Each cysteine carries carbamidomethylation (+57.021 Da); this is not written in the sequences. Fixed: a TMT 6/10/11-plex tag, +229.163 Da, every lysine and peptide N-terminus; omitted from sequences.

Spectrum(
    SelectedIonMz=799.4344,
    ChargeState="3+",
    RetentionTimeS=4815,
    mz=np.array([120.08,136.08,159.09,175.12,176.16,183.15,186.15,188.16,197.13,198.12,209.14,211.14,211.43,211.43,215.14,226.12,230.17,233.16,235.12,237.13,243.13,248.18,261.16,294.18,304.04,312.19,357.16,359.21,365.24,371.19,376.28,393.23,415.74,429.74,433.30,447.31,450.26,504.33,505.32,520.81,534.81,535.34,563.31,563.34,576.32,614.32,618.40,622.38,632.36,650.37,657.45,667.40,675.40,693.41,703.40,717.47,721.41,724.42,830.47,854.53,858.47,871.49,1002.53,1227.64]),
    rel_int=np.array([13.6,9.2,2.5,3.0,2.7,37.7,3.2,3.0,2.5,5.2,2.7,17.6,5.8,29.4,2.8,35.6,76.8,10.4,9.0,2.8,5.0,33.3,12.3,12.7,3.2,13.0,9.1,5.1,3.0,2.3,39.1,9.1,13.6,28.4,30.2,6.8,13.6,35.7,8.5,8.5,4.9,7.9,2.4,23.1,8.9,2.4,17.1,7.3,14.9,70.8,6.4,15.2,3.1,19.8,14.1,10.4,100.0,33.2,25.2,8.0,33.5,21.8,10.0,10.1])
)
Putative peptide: YGLSAHPITPQMFGYAGK
Match probability: 99%
Next best: none found
Modifications: only the fixed ones; Chemical formula: C106[13C]8H172N24[15N]2O28S; Calculated monoisotopic mass: 2395.2764 Da; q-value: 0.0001; Source protein: Sterol carrier protein 2 (Scp2, P32020); Measured neutral mass: 2395.281 Da; Order not fixed by the main ion series: P7-I8, P10-Q11
Ions assigned:
mz,ion
120.08,imm F
136.08,imm Y
183.15,internal-PI-CO
197.13,internal-IT-H2O
198.12,internal-PQ-CO
211.14,internal-PI
215.14,internal-IT
226.12,internal-PQ
230.17,whole tag
235.12,internal-HP
294.18,internal-PIT-H2O
312.19,internal-PIT
357.16,internal-PQM
365.24,a1
376.28,y1
393.23,b1
429.74,b6(2+)
433.30,y2
450.26,b2
504.33,y3
534.81,b8(2+)
535.34,a3
563.34,b3
576.32,b9-H2O(2+)
614.32,y9(2+)
622.38,a4
632.36,b4-H2O
650.37,b4
667.40,y4
693.41,a5
703.40,b5-H2O
721.41,b5
724.42,y5
830.47,a6
858.47,b6
871.49,y6
1002.53,y7
1227.64,y9

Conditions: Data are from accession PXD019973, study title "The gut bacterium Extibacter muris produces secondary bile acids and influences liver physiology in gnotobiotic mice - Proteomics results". The biological source of the sample is Mus musculus. Recorded for this sample: material: liver. The protein sample was treated with trypsin for digestion. Spectra from Q Exactive HF.